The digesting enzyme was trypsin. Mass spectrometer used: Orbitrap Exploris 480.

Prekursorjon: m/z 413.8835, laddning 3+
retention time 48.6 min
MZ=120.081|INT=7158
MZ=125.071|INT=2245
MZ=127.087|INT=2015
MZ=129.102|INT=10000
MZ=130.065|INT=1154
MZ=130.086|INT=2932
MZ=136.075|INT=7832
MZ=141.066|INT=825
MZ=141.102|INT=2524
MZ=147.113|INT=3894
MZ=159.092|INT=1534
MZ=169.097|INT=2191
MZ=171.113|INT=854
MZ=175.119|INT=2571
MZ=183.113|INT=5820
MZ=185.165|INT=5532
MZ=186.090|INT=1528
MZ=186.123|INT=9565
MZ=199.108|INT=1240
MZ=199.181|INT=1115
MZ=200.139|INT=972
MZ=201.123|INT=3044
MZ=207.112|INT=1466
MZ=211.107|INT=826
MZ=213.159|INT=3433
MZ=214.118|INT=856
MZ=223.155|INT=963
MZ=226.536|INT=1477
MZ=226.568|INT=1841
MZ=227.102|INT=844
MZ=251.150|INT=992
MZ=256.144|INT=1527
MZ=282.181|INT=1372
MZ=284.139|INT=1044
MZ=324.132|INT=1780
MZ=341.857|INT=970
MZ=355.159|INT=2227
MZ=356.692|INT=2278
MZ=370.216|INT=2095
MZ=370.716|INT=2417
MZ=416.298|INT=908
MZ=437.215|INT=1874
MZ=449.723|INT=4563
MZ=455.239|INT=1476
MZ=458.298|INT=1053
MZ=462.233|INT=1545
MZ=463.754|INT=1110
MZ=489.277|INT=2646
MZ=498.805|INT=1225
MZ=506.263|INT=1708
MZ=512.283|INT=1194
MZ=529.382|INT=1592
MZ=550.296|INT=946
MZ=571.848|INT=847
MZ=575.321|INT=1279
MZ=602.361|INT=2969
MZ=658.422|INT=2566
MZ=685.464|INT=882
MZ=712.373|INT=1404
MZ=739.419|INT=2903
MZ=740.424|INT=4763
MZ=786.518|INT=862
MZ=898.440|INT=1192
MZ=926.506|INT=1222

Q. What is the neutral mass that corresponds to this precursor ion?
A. Take the m/z, subtract 1.00728, multiply what remains by 3, and you get 1238.629 Da.

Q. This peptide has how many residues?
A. Residues: 10.

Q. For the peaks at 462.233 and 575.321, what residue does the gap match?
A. A difference of 113.088 is observed; it matches leucine or isoleucine (L/I), residue mass 113.084.

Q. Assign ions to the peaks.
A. 129.102 = y_1-H2O, 130.086 = y_1-NH3, 147.113 = y_1, 159.092 = imm. W, 201.123 = a_2, 211.107 = b_2-H2O, 356.692 = y_5++, 449.723 = y_7++, 462.233 = y_3, 506.263 = y_8++, 575.321 = y_4, 712.373 = y_5, 898.440 = y_7

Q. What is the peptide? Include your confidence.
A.
1. EVLGEHIWEK (confidence 99%)